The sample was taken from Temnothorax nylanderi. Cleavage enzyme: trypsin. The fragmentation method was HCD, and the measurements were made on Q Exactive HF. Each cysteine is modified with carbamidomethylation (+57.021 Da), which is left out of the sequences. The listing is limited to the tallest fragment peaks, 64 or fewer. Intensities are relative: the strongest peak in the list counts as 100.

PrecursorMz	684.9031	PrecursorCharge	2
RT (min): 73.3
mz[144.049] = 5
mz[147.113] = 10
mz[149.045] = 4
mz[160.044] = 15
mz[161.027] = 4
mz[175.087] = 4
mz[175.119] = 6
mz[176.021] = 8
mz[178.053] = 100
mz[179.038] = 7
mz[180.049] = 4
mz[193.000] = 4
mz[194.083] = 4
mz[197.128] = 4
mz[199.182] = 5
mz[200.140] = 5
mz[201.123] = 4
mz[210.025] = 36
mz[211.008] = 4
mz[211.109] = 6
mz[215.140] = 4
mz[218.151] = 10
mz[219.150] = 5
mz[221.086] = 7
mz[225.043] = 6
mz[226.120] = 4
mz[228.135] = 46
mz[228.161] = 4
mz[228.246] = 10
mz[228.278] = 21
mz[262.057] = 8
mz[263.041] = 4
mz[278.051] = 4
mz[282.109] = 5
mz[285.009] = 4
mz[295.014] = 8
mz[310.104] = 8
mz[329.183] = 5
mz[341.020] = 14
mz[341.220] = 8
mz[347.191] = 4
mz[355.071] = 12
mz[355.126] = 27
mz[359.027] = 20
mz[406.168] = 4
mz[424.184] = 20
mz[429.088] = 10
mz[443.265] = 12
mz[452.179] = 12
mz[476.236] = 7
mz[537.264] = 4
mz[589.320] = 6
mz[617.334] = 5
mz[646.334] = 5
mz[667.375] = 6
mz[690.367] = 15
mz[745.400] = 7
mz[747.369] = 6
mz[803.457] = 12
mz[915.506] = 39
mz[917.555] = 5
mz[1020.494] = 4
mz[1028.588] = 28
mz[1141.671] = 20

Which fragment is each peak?
228.135 b2, 915.506 y8, 1028.588 y9, 1141.671 y10, 341.220 b3, 745.400 y6, 175.119 y1, 211.109 b2-NH3, 617.334 y5, 200.140 a2

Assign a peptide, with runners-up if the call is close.
VQILGLQQQVSR
Assignment confidence: confident, 99%

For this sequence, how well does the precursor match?
Error in ppm: +2.3 (calculated m/z 684.9015).

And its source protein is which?
Lysosomal alpha-glucosidase-like isoform X1 (LOC112452544, A0A6J1PG99, Temnothorax curvispinosus), residues 975 to 986; number of other genes with the same peptide: 1.